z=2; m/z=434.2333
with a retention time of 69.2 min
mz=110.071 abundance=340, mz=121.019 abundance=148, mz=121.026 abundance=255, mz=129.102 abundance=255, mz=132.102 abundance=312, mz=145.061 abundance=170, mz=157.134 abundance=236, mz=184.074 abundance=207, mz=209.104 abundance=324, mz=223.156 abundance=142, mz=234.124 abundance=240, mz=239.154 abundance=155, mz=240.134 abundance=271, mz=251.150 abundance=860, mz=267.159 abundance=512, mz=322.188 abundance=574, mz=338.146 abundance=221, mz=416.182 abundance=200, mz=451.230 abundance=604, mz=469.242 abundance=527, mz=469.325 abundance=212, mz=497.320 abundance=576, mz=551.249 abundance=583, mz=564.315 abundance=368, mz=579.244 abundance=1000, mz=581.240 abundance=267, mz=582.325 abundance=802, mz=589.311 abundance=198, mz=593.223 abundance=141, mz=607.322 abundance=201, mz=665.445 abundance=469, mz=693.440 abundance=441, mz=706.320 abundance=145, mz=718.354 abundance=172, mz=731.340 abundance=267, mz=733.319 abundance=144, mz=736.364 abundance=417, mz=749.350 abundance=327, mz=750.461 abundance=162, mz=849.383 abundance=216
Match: DGIIHAEL
Posterior probability: 0.98
Modifications: none
Chemical formula: C38H62N10O13
Matched intensity: 36%
Bonds covered: 4 of 7
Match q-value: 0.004
Organism: Homo sapiens
Observed mass: 866.452 Da
Order not fixed by the main ion series: D1-I3, H5-A6
Peak identities:
| m/z | ion |
|---|---|
| 110.071 | imm H |
| 132.102 | y1 |
| 145.061 | a2 |
| 322.188 | int IHA |
| 338.146 | int HAE |
| 451.230 | y4-H2O |
| 469.242 | y4 |
| 564.315 | y5-H2O |
| 582.325 | y5 |
| 589.311 | b6-H2O |
| 607.322 | b6 |
| 718.354 | b7-H2O |
| 736.364 | b7 |

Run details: Organism of origin: Homo sapiens. Recorded for this sample: material: primary tumor tissue (colon); clinical group: colorectal adenocarcinoma; extract: HLA class I peptides (W6/32 immunoprecipitation). Digestion: none; peptides measured without protease treatment. MS instrument: Orbitrap Ascend.